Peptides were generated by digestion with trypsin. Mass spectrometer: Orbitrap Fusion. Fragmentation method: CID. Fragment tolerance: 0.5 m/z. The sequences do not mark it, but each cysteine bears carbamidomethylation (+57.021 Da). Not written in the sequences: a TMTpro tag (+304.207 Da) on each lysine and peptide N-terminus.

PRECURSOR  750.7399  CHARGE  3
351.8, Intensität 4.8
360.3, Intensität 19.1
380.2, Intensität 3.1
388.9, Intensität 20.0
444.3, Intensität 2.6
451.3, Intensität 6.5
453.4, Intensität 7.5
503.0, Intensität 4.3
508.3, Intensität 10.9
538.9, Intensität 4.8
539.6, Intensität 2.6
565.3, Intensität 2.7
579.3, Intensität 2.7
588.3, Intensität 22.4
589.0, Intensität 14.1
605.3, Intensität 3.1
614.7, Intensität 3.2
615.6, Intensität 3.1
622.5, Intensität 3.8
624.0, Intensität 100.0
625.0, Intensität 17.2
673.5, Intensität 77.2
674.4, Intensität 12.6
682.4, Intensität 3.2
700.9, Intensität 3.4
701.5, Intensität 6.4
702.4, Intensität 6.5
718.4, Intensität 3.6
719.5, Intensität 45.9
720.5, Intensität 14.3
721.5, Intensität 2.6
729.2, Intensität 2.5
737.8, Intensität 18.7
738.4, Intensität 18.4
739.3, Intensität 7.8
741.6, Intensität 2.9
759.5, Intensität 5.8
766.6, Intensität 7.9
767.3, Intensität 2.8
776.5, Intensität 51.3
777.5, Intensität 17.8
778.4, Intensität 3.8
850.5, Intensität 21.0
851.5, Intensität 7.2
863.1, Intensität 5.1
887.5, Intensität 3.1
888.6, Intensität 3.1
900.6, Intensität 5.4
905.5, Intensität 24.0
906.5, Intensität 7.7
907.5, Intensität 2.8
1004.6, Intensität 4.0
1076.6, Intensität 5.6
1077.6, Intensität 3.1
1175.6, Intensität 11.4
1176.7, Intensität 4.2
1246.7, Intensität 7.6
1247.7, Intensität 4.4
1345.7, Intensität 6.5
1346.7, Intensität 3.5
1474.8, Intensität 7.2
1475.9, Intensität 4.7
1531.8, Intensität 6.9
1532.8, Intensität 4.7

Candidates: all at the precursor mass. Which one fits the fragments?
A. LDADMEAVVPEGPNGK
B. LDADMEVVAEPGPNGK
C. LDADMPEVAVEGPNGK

(C)
How many b and y ions does each candidate match? 15 for A, 12 for B and 21 for C.

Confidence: high, 99%
Annotation:
451.3 y1
508.3 y2
622.5 y3
776.5 y5
388.9 y5^2
905.5 y6
453.4 y6^2
1004.6 y7
700.9 y11^2
850.5 b5
1076.6 b7
1175.6 b8
1246.7 b9
624.0 b9^2
1345.7 b10
673.5 b10^2
1474.8 b11
737.8 b11^2
900.6 b15^2
702.4 y4-17
759.5 y5-17
887.5 y6-18
863.1 b14-18^2
360.3 y4^2 or b4^2
588.3 b8^2 or y9^2
719.5 y4 or b4
777.5 y5 isotope
851.5 b5 isotope
906.5 y6 isotope
1077.6 b7 isotope
1176.7 b8 isotope
1247.7 b9 isotope
1346.7 b10 isotope
1475.9 b11 isotope